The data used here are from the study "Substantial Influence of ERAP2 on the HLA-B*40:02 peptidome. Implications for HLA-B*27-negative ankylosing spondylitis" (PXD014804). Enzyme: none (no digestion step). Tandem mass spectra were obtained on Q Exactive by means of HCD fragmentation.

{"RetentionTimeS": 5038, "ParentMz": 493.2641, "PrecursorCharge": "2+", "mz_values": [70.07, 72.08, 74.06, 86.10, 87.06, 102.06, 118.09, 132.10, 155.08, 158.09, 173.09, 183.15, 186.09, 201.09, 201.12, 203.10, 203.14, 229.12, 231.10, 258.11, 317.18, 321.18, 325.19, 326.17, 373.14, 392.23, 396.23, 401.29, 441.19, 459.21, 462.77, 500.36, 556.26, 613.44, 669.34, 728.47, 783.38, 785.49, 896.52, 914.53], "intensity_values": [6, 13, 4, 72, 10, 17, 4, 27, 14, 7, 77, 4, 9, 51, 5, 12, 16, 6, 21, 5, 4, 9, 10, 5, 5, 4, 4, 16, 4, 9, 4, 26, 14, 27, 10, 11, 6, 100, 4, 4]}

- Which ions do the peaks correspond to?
  132.10	y1 +L
203.14	y2 +A
317.18	y3 +N
231.10	b2 +TE
459.21	b4 +ID
556.26	b5 +P
669.34	b6 +I
783.38	b7 +N
326.17	b3-H2O
441.19	b4-H2O
74.06	a1
203.10	a2
325.19	internal PIN
396.23	internal PINA
70.07	imm. P
86.10	imm. L/I
87.06	imm. N
102.06	imm. E

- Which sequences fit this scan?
  #1 TEIDPINAL (near certain, 99%)
Likely interfering peptide: AEGDLVRLL (2+), giving b2 201.09, b3 258.11, b4 373.14, y3 401.29, y4 500.36, y5 613.44, y6 728.47, y7 785.49, y8 914.53